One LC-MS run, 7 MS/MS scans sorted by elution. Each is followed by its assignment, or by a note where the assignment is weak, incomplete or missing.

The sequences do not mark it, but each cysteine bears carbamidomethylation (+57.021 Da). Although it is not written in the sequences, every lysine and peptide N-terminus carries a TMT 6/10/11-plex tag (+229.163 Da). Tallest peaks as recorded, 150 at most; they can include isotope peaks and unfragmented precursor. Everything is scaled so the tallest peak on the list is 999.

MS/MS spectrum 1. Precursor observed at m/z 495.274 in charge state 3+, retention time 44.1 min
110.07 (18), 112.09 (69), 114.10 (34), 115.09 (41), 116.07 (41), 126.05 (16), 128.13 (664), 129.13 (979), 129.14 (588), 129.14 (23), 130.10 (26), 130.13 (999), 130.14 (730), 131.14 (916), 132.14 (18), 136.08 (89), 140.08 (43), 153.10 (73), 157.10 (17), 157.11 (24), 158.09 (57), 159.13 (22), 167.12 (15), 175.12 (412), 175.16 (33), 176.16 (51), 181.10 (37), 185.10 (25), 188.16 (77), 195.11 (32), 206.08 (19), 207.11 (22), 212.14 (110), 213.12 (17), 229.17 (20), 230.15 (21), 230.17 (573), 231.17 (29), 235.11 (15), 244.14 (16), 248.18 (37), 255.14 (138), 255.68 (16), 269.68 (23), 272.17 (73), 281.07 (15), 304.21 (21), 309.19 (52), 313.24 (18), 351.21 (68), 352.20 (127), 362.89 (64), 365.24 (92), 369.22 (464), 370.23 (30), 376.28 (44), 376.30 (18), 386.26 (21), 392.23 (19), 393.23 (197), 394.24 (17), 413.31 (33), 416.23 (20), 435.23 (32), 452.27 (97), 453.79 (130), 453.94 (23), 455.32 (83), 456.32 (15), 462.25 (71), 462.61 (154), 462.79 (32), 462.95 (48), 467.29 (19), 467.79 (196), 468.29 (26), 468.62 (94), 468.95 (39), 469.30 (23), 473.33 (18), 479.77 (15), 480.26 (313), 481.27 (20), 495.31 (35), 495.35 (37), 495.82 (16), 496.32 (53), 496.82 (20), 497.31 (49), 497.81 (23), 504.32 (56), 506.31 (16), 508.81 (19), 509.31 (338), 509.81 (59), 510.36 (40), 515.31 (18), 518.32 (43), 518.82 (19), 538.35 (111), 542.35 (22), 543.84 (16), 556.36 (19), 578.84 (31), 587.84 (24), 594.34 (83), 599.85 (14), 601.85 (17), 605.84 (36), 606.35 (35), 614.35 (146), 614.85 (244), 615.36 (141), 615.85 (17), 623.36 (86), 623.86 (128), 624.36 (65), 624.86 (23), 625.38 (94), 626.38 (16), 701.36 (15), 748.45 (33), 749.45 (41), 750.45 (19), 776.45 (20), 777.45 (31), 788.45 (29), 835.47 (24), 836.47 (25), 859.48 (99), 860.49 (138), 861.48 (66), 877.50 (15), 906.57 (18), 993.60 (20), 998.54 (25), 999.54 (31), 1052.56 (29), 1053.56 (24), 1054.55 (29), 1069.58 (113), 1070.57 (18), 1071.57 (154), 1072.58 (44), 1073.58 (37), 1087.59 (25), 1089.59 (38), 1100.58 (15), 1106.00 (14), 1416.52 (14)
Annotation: 130.13 -> reporter; 129.13 -> reporter; 131.14 -> reporter; 130.14 -> reporter; 128.13 -> reporter; 129.14 -> reporter; 230.17 -> tag ion; 369.22 -> y3+; 175.12 -> y1+; 509.31 -> b5-H3PO4++; 480.26 -> b2+; 393.23 -> b1+; 467.79 -> b4++; 462.61 -> prec-H3PO4+++; 255.14 -> y2-NH3+; 453.79 -> y6-H3PO4++; 352.20 -> y3-NH3+; 452.27 -> a2+; 365.24 -> a1+; 136.08 -> immonium Y; 455.32 -> int PK; 272.17 -> y2+; 462.25 -> b2-H2O+; 112.09 -> immonium R-NH3; 351.21 -> y3-H2O+; 509.81 -> b5-H3PO4++ isotope; 158.09 -> y1-NH3+; 497.31 -> y7-H3PO4++; 462.95 -> prec-H3PO4+++ isotope; 195.11 -> int PP; 370.23 -> y3+ isotope; 231.17 -> tag ion isotope; 468.29 -> b4++ isotope; 157.11 -> y1-H2O+; 497.81 -> y7-H3PO4++ isotope; 129.14 -> reporter; 542.35 -> int SPK; 993.60 -> y7-H3PO4+; 481.27 -> b2+ isotope; 906.57 -> y6-H3PO4+; 132.14 -> reporter isotope; 394.24 -> b1+ isotope; 456.32 -> int PK isotope; 167.12 -> int PP-CO
Candidates:
1) YSPKT[Phospho]PPR	secure
Modifications: phosphorylation on T5

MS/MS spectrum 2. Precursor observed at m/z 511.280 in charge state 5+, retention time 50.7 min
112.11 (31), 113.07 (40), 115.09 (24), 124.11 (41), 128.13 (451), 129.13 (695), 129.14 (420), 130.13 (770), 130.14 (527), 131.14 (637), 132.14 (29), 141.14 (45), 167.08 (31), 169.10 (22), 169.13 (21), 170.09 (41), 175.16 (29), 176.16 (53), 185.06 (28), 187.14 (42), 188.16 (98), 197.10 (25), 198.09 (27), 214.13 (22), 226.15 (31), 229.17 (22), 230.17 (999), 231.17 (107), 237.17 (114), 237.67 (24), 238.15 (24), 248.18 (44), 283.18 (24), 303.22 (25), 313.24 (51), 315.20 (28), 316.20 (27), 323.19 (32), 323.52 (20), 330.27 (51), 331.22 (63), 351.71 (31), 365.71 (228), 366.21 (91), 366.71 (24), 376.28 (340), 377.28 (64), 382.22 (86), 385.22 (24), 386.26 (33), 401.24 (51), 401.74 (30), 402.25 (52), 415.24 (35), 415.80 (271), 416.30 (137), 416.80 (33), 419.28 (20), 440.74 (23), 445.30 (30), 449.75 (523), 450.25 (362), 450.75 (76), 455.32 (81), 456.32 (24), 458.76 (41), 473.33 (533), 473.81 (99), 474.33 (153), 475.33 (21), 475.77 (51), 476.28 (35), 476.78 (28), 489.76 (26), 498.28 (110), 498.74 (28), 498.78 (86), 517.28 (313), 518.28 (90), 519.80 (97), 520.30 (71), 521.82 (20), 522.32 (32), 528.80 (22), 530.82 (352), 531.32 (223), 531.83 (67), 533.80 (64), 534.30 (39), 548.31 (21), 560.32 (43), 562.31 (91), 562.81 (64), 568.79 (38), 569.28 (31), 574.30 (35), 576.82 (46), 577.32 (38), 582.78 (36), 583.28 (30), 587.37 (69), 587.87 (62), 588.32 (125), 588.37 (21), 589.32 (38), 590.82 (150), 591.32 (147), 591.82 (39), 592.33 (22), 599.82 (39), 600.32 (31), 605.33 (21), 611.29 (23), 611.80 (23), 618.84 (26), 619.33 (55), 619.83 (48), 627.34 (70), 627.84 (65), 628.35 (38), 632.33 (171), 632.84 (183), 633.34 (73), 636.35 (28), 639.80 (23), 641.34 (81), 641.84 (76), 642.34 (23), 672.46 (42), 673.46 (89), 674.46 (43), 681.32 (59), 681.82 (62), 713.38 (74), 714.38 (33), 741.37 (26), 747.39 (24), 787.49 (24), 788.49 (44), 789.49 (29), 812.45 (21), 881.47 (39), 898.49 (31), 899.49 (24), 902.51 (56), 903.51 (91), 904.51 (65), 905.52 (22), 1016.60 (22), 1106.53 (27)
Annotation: 230.17 -> tag ion; 130.13 -> reporter; 129.13 -> reporter; 131.14 -> reporter; 473.33 -> y2+; 130.14 -> reporter; 449.75 -> b7-H3PO4++; 128.13 -> reporter; 129.14 -> reporter; 450.25 -> b7-H3PO4++ isotope; 530.82 -> y5++; 376.28 -> y1+; 517.28 -> b3+; 415.80 -> y3++; 365.71 -> b5++; 531.32 -> y5++ isotope; 474.33 -> y2+ isotope; 590.82 -> b11-H3PO4++; 591.32 -> b11-H3PO4++ isotope; 416.30 -> y3++ isotope; 588.32 -> int DDK; 237.17 -> y2++; 498.28 -> b8-H3PO4++; 231.17 -> tag ion isotope; 366.21 -> b5++ isotope; 562.31 -> b10-H3PO4++; 518.28 -> b3+ isotope; 498.78 -> b8-H3PO4++ isotope; 641.34 -> b12-H3PO4++; 455.32 -> y2-H2O+; 450.75 -> b7-H3PO4++ 2nd isotope; 641.84 -> b12-H3PO4++ isotope; 713.38 -> b5-NH3+; 587.37 -> y6++; 531.83 -> y5++ 2nd isotope; 562.81 -> b10-H3PO4++ isotope; 533.80 -> b9-H3PO4++; 377.28 -> y1+ isotope; 331.22 -> b1+; 587.87 -> y6++ isotope; 681.82 -> b12-H2O++ isotope; 681.32 -> b12-H2O++; 402.25 -> b2+; 534.30 -> b9-H3PO4++ isotope; 591.82 -> b11-H3PO4++ 2nd isotope; 589.32 -> int DDK isotope; 582.78 -> b9++; 415.24 -> b6++; 574.30 -> b4+; 416.80 -> y3++ 2nd isotope; 714.38 -> b5-NH3+ isotope; 898.49 -> b7-H3PO4+; 583.28 -> b9++ isotope; 132.14 -> reporter isotope; 498.74 -> b7++; 303.22 -> a1+; 899.49 -> b7-H3PO4+ isotope; 456.32 -> y2-H2O+ isotope; 366.71 -> b5++ 2nd isotope; 237.67 -> y2++ isotope; 642.34 -> b12-H3PO4++ 2nd isotope; 639.80 -> b11++; 611.80 -> b10++ isotope; 611.29 -> b10++; 169.10 -> int PA; 214.13 -> int GR; 475.33 -> y2+ 2nd isotope; 812.45 -> b6-NH3+; 588.37 -> y6++ 2nd isotope; 521.82 -> y5-H2O++
Candidates:
1) TADGRVS[Phospho]PAGGTLDDKPK	secure
Modifications: phosphorylation on S7
Protein: HMG box transcription factor BBX (BBX, Q8WY36)
Residues: 838-855

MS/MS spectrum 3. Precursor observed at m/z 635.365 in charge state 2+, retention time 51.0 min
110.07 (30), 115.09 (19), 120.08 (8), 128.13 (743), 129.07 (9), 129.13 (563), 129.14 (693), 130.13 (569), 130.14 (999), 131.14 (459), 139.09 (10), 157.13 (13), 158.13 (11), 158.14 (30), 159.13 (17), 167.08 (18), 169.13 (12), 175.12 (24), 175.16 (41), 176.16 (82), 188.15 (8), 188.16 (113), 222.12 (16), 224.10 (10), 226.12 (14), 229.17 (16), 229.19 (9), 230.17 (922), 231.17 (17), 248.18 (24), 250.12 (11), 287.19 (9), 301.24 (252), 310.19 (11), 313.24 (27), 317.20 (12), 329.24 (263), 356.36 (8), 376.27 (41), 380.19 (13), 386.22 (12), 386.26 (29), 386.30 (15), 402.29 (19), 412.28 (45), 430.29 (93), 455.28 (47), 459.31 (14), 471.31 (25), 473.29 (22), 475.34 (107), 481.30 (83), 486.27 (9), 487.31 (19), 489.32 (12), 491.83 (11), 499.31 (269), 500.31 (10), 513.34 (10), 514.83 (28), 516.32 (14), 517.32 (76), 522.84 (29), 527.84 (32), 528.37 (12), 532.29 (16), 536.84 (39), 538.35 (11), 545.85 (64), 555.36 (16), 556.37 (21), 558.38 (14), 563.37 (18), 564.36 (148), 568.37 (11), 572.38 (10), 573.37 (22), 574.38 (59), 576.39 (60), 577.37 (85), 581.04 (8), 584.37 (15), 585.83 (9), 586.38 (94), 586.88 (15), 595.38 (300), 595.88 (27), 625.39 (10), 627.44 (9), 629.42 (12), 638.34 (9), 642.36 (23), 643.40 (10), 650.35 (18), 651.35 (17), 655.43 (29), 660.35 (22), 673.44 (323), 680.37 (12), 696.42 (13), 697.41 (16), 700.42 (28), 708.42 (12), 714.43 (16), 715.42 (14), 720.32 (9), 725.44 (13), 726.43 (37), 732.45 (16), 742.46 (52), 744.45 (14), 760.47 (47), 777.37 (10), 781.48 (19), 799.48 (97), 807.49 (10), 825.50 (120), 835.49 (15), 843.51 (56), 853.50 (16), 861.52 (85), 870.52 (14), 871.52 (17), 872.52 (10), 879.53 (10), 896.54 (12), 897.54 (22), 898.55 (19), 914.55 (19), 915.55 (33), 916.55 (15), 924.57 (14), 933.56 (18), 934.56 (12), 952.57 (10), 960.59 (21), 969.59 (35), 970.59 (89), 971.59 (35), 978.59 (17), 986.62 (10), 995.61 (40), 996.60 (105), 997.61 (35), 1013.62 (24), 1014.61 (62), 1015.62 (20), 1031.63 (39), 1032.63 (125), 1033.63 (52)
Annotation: 130.14 -> reporter; 230.17 -> tag ion; 128.13 -> reporter; 129.14 -> reporter; 130.13 -> reporter; 129.13 -> reporter; 131.14 -> reporter; 673.44 -> y4+; 499.31 -> b3-H3PO4+; 329.24 -> b1+; 301.24 -> a1+; 475.34 -> y2+; 586.38 -> prec-H3PO4++; 430.29 -> b2+; 576.39 -> y3+; 843.51 -> y6-H3PO4+; 742.46 -> y5-H3PO4+; 412.28 -> b2-H2O+; 527.84 -> b6-H3PO4++; 655.43 -> y4-H2O+; 556.37 -> int PTK; 402.29 -> a2+; 231.17 -> tag ion isotope; 697.41 -> b5-H3PO4+; 586.88 -> prec-H3PO4++ isotope; 558.38 -> y3-H2O+; 538.35 -> int PTK-H2O; 777.37 -> b5-H2O+; 500.31 -> b3-H3PO4+ isotope
Candidates:
1) VTS[Phospho]PTKV	probable
Modifications: phosphorylation on S3
Protein: Caldesmon (CALD1, Q05682)
Residues: 787-793

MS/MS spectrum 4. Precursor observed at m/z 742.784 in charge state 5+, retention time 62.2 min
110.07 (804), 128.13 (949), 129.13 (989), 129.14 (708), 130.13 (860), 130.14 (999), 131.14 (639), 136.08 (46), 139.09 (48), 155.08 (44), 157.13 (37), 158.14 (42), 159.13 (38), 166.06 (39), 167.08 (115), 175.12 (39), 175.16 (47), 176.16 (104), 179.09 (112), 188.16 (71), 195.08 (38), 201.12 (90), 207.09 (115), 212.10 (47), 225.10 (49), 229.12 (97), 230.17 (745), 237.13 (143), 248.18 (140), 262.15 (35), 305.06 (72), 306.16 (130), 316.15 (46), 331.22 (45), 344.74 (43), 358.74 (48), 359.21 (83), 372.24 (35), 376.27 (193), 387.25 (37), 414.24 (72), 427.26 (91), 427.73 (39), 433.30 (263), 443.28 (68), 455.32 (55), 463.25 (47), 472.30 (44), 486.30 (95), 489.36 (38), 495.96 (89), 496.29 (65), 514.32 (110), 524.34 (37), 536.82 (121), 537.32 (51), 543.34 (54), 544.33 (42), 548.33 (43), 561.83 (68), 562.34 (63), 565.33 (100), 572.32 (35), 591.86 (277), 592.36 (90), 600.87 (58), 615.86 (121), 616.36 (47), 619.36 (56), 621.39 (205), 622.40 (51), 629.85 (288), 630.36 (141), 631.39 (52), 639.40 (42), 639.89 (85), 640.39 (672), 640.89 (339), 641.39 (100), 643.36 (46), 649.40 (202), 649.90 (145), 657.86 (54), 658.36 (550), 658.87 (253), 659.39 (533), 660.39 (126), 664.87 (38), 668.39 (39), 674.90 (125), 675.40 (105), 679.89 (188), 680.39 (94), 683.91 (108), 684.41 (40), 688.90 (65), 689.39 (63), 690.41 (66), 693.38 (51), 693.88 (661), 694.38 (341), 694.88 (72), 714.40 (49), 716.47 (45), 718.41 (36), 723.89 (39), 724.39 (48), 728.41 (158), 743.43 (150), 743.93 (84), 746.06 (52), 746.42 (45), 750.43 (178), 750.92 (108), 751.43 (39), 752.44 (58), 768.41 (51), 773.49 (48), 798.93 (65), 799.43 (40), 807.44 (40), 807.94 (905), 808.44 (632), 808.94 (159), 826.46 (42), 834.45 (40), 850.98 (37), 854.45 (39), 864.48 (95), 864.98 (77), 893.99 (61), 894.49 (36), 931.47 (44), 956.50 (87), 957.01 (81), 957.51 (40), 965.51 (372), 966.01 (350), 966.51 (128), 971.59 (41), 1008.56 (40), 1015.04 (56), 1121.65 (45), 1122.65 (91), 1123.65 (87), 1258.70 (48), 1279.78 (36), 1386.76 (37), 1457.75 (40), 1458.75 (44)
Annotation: 130.14 -> reporter; 129.13 -> reporter; 128.13 -> reporter; 807.94 -> b12++; 130.13 -> reporter; 110.07 -> immonium H; 230.17 -> tag ion; 129.14 -> reporter; 640.39 -> y8-H3PO4++; 693.88 -> b10++; 131.14 -> reporter; 808.44 -> b12++ isotope; 658.36 -> b9++; 659.39 -> y4+; 965.51 -> b15++; 966.01 -> b15++ isotope; 694.38 -> b10++ isotope; 640.89 -> y8-H3PO4++ isotope; 629.85 -> b8++; 591.86 -> y7-H3PO4++; 433.30 -> y2+; 658.87 -> b9++ isotope; 376.27 -> y1+; 750.43 -> b11++; 808.94 -> b12++ 2nd isotope; 728.41 -> y5-H3PO4+; 237.13 -> int VH; 630.36 -> b8++ isotope; 966.51 -> b15++ 2nd isotope; 660.39 -> y4+ isotope; 536.82 -> b6++; 750.92 -> b11++ isotope; 641.39 -> y8-H3PO4++ 2nd isotope; 565.33 -> b7++; 229.12 -> int LD; 864.48 -> b13++; 486.30 -> b5++; 427.26 -> b4-NH3++; 201.12 -> int LS; 592.36 -> y7-H3PO4++ isotope; 956.50 -> b15-H2O++; 359.21 -> b1+; 957.01 -> b15-H2O++ isotope; 864.98 -> b13++ isotope; 305.06 -> int HS[Phospho]; 694.88 -> b10++ 2nd isotope; 798.93 -> b12-H2O++; 562.34 -> y3+; 1015.04 -> b16++; 455.32 -> int PK; 543.34 -> y6-H3PO4++; 537.32 -> b6++ isotope; 773.49 -> b3+; 358.74 -> b2++; 724.39 -> y9-H3PO4++ isotope; 1258.70 -> b8+; 316.15 -> int DLS; 331.22 -> a1+; 716.47 -> b2+; 155.08 -> int GP; 544.33 -> y3-H2O+; 971.59 -> b5+; 799.43 -> b12-H2O++ isotope; 957.51 -> b15-H2O++ 2nd isotope; 751.43 -> b11++ 2nd isotope; 723.89 -> y9-H3PO4++; 387.25 -> b3++; 1386.76 -> b10+; 1279.78 -> y8-H3PO4+
Candidates:
1) EKGPTTGEGALDLSDVHS[Phospho]PPKS[Phospho]PEGK	probable
2) EKGPTTGEGALDLS[Phospho]DVHSPPKS[Phospho]PEGK	outside chance
Too few site-determining ions to place the modification firmly.
Modifications: phosphorylation on S18 and phosphorylation on S22
Protein: Centrosomal protein 43 (CEP43, O95684)
Residues: 139-164

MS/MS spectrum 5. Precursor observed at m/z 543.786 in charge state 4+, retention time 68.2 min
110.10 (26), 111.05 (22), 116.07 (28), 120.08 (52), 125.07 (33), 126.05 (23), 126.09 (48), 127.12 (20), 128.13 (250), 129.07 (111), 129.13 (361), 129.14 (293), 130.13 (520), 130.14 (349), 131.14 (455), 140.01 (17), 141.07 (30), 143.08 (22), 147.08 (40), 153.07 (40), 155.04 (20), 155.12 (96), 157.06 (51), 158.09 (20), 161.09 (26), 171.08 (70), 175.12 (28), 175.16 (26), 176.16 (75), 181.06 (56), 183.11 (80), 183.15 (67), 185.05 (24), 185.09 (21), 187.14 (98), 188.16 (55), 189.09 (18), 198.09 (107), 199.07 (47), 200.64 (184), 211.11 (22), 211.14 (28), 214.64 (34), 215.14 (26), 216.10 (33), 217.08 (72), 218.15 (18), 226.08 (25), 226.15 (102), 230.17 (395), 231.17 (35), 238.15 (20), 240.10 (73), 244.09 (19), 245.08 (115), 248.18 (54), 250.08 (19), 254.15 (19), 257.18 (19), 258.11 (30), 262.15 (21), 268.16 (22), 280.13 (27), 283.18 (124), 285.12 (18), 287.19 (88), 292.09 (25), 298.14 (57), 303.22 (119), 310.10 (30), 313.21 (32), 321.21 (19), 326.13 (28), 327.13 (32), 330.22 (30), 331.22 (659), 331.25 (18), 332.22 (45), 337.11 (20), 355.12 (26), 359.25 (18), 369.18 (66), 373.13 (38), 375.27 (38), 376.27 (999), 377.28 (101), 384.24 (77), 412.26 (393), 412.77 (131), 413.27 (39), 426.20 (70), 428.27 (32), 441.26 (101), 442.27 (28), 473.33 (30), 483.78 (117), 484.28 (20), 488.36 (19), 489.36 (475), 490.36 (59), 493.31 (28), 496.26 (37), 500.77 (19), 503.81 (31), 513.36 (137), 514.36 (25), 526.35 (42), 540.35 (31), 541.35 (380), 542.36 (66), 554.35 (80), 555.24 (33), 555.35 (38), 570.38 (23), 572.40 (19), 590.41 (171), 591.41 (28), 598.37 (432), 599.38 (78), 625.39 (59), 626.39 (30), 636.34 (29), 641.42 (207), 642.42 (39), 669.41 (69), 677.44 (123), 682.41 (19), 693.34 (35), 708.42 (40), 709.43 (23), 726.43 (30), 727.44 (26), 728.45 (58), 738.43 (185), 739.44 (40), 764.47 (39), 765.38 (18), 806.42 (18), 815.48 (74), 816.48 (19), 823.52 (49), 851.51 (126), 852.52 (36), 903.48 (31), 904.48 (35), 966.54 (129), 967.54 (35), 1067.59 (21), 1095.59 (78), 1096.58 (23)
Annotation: 376.27 -> y1+; 331.22 -> b1+; 130.13 -> reporter; 489.36 -> y2+; 131.14 -> reporter; 598.37 -> b4+; 230.17 -> tag ion; 541.35 -> b3+; 129.13 -> reporter; 130.14 -> reporter; 129.14 -> reporter; 128.13 -> reporter; 641.42 -> a5+; 738.43 -> b6-H3PO4+; 590.41 -> y3+; 513.36 -> a3+; 966.54 -> b8-H3PO4+; 677.44 -> y4+; 303.22 -> a1+; 245.08 -> int DE; 129.07 -> int GA; 198.09 -> int QS-H2O; 377.28 -> y1+ isotope; 187.14 -> int TL-CO; 287.19 -> y3-NH3++; 1095.59 -> b9-H3PO4+; 599.38 -> b4+ isotope; 240.10 -> int EQ-H2O; 217.08 -> int DE-CO; 171.08 -> int ST-H2O; 669.41 -> b5+; 183.15 -> int PL-CO; 542.36 -> b3+ isotope; 490.36 -> y2+ isotope; 332.22 -> b1+ isotope; 739.44 -> b6-H3PO4+ isotope; 764.47 -> y5+; 642.42 -> a5+ isotope; 373.13 -> int DEQ; 967.54 -> b8-H3PO4+ isotope; 231.17 -> tag ion isotope; 216.10 -> int QS; 428.27 -> b2+; 330.22 -> y4-H2O++; 258.11 -> int EQ; 211.14 -> int PL; 591.41 -> y3+ isotope; 161.09 -> int ST-CO; 215.14 -> int TL; 355.12 -> int DEQ-H2O; 514.36 -> a3+ isotope; 570.38 -> a4+; 1096.58 -> b9-H3PO4+ isotope; 268.16 -> int PLG; 127.12 -> reporter; 572.40 -> y3-H2O+; 359.25 -> y1-NH3+; 189.09 -> int ST
Candidates:
1) TPLGAS[Phospho]LDEQSSSTLK	secure
Modifications: phosphorylation on S6
Protein: Protein ITPRID2 (ITPRID2, P28290)
Residues: 87-102

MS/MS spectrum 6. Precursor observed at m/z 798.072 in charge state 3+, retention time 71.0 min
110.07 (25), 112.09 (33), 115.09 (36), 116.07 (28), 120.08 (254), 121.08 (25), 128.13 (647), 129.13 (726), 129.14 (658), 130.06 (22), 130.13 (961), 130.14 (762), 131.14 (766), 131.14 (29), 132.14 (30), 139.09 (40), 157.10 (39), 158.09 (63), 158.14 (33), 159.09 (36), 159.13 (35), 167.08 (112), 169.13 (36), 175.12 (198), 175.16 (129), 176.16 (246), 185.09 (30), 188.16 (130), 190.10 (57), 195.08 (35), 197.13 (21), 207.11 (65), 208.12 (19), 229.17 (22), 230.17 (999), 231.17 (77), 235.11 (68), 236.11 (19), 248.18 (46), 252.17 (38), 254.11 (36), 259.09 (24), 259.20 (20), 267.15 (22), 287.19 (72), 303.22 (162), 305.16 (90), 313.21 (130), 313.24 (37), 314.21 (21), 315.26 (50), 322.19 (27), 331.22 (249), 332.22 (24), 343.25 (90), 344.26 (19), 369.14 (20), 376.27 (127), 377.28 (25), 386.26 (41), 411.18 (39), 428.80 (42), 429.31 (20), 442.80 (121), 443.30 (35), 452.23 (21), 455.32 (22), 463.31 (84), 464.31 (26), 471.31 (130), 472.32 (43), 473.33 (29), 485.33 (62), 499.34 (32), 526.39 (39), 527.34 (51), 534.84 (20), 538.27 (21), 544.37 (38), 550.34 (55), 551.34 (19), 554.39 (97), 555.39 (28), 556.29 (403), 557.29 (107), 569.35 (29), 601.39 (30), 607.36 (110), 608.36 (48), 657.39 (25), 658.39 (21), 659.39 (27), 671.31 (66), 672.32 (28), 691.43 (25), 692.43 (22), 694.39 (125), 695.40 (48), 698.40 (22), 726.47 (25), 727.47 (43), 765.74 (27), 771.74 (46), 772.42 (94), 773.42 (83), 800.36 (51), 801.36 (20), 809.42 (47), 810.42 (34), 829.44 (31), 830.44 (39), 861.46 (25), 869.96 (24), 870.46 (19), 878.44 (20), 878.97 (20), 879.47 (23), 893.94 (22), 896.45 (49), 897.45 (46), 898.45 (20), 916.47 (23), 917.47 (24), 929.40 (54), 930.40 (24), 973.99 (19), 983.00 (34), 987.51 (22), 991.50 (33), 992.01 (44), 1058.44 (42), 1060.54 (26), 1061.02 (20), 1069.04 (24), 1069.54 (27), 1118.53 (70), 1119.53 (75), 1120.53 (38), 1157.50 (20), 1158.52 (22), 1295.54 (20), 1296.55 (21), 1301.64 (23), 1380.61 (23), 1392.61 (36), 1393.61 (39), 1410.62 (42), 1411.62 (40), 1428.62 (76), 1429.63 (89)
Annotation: 230.17 -> tag ion; 130.13 -> reporter; 131.14 -> reporter; 130.14 -> reporter; 129.13 -> reporter; 129.14 -> reporter; 128.13 -> reporter; 556.29 -> y4+; 120.08 -> immonium F; 331.22 -> b1+; 175.12 -> y1+; 303.22 -> a1+; 442.80 -> b4++; 557.29 -> y4+ isotope; 554.39 -> int PVK; 305.16 -> y2-NH3+; 231.17 -> tag ion isotope; 671.31 -> y5+; 158.09 -> y1-NH3+; 929.40 -> y7+; 527.34 -> b3+; 800.36 -> y6+; 1058.44 -> y8+; 1410.62 -> y12-H3PO4+; 1411.62 -> y12-H3PO4+ isotope; 443.30 -> b4++ isotope; 112.09 -> immonium R-NH3; 499.34 -> a3+; 132.14 -> reporter isotope; 569.35 -> b7-H3PO4++; 131.14 -> reporter; 555.39 -> int PVK isotope; 672.32 -> y5+ isotope; 322.19 -> y2+; 121.08 -> immonium F isotope; 930.40 -> y7+ isotope; 869.96 -> b12-H3PO4++; 332.22 -> b1+ isotope; 538.27 -> y4-H2O+; 452.23 -> y3-NH3+; 801.36 -> y6+ isotope; 1157.50 -> y9+; 534.84 -> b6++; 870.46 -> b12-H3PO4++ isotope
Candidates:
1) TPVKPSS[Phospho]VEEEDSFFR	uncertain
2) TPVKPS[Phospho]SVEEEDSFFR	outside chance
Too few site-determining ions to place the modification firmly.
Protein: AF4/FMR2 family member 4 (AFF4, Q9UHB7)
Residues: 674-689

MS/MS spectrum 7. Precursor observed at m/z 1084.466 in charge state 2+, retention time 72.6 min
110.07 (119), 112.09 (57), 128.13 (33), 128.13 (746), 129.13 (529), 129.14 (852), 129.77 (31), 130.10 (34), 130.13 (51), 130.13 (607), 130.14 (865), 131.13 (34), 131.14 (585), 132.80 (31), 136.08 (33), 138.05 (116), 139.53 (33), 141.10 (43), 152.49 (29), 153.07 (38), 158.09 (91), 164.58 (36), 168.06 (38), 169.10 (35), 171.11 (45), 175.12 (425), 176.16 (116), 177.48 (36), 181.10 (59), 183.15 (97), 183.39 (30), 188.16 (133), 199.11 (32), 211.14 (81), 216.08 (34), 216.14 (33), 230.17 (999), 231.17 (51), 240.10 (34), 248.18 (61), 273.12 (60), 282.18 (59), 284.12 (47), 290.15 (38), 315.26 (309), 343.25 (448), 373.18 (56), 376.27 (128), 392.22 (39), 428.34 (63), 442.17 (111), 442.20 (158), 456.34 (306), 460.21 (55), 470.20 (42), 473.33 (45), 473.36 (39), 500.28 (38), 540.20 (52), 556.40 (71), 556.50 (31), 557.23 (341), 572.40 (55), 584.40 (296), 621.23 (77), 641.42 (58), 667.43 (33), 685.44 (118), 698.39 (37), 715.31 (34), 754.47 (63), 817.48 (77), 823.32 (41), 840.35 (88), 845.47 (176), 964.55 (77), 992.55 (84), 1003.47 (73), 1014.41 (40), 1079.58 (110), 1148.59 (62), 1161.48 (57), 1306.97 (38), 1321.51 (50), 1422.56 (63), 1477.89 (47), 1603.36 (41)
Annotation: 230.17 -> tag ion; 130.14 -> reporter; 129.14 -> reporter; 128.13 -> reporter; 130.13 -> reporter; 131.14 -> reporter; 129.13 -> reporter; 343.25 -> b1+; 175.12 -> y1+; 315.26 -> a1+; 456.34 -> b2+; 584.40 -> b3+; 845.47 -> b5+; 685.44 -> b4+; 1079.58 -> b7+; 158.09 -> y1-NH3+; 992.55 -> b6+; 964.55 -> a6+; 621.23 -> y5-H3PO4+; 817.48 -> a5+; 556.40 -> a3+; 428.34 -> a2+; 1148.59 -> b8-H2O+; 273.12 -> y2-NH3+; 112.09 -> immonium R-NH3; 373.18 -> y3-CH4SO+; 231.17 -> tag ion isotope; 130.13 -> reporter; 284.12 -> int PAD; 290.15 -> y2+; 131.13 -> reporter; 667.43 -> b4-H2O+; 128.13 -> reporter
Candidates:
1) LLQTCFSSPADDS[Phospho]M[Oxidation]DR	favoured
2) LLQTCFSS[Phospho]PADDSM[Oxidation]DR	outside chance
Too few site-determining ions to place the modification firmly.
Protein: Hsp70-binding protein 1 (HSPBP1, Q9NZL4)
Residues: 344-359

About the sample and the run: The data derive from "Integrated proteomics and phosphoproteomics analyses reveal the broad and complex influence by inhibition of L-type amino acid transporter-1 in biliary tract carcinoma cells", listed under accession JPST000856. Species: Homo sapiens. Conditions of this sample: strain: KKU-100; material: biliary tract cancer cells; extract: IMAC phosphopeptide enrichment. Enzyme used for proteolysis: trypsin. Instrument: Q Exactive.